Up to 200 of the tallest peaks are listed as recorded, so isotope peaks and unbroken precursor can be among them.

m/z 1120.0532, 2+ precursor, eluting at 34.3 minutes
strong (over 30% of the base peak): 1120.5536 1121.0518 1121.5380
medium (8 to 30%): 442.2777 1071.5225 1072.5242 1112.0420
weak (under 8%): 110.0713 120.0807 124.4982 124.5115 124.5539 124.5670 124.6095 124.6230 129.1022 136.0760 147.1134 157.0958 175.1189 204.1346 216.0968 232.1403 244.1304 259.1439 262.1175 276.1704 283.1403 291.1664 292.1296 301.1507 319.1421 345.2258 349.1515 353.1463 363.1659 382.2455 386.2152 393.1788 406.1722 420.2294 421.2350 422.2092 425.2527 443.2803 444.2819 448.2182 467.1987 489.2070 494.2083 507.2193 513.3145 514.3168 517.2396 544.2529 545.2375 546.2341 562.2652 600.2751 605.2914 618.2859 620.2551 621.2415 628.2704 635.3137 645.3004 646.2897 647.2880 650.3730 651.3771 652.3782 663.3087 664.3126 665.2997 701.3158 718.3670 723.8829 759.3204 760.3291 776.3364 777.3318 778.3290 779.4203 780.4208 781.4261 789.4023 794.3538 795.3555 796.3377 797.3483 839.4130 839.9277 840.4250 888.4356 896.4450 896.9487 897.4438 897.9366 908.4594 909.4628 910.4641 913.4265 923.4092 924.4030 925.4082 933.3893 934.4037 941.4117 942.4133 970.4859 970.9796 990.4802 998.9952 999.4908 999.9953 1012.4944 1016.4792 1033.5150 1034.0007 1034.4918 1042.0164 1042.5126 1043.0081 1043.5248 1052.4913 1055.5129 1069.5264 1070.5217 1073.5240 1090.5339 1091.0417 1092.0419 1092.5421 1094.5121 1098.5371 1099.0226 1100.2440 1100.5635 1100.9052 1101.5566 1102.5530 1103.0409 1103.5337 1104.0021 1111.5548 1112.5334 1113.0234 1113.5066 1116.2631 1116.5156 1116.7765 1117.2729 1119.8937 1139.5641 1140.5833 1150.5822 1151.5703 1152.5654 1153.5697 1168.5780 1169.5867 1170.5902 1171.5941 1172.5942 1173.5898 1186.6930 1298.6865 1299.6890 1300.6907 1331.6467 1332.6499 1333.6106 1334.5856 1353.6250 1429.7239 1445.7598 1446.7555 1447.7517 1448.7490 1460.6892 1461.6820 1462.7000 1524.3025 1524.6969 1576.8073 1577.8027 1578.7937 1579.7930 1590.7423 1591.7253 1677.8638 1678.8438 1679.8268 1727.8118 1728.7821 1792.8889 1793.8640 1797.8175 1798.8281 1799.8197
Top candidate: GVSGFNTMFKVYEEHAPLGR - near certain
PTMs: none
Molecular formula: C101H151N27O29S
Precursor error: +1.2 ppm
Share of listed intensity explained: 25%
Cleavages seen: 18 of 19
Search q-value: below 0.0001
Protein: Enoyl-[acyl-carrier-protein] reductase [NADH] (Amuc_1642, B2UM18)
Taxon: Akkermansia muciniphila
Observed mass: 2238.092 Da
Ions assigned: 175.1189 y1; 232.1403 y2; 345.2258 y3; 442.2777 y4; 513.3145 y5; 650.3730 y6; 779.4203 y7; 908.4594 y8; 1071.5225 y9; 1170.5902 y10; 1298.6865 y11; 1445.7598 y12; 1576.8073 y13; 896.4450 y15^2; 1042.0164 y18^2; 157.0958 b2; 244.1304 b3; 301.1507 b4; 448.2182 b5; 562.2652 b6; 663.3087 b7; 794.3538 b8; 941.4117 b9; 1168.5780 b11; 1331.6467 b12; 1460.6892 b13; 1797.8175 b16; 425.2527 y4-NH3; 283.1403 b4-H2O; 544.2529 b6-H2O; 545.2375 b6-NH3; 645.3004 b7-H2O; 646.2897 b7-NH3; 776.3364 b8-H2O; 923.4092 b9-H2O; 1052.4913 b10-NH3; 1150.5822 b11-H2O; 129.1022 a2; 635.3137 a7; 913.4265 a9; 1140.5833 a11; 216.0968 NT internal; 262.1175 FN internal; 276.1704 FK internal; 292.1296 SGF internal; 319.1421 GFN internal; 363.1659 FNT internal; 406.1722 SGFN internal; 494.2083 FNTM internal; 110.0713 Imm-H; 120.0807 Imm-F; 136.0760 Imm-Y; 443.2803 y4+i; 444.2819 y4+2i; 514.3168 y5+i; 647.2880 b7-NH3+i; 651.3771 y6+i; 652.3782 y6+2i; 664.3126 b7+i; 780.4208 y7+i; 781.4261 y7+2i; 795.3555 b8+i; 909.4628 y8+i; 910.4641 y8+2i; 942.4133 b9+i; 1072.5242 y9+i; 1073.5240 y9+2i; 1169.5867 b11+i; 1171.5941 y10+i; 1172.5942 y10+2i; 1173.5898 y10+3i; 1461.6820 b13+i

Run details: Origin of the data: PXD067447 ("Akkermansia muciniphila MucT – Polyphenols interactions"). The sample was obtained from Akkermansia muciniphila ATCC BAA-835. Recorded for this sample: strain: MucT (ATCC BAA-835); material: cells; medium: basal medium; treatment: vehicle control; time: 21 h. Digestion enzyme: trypsin. How were the spectra acquired? On Orbitrap Exploris 480, using HCD.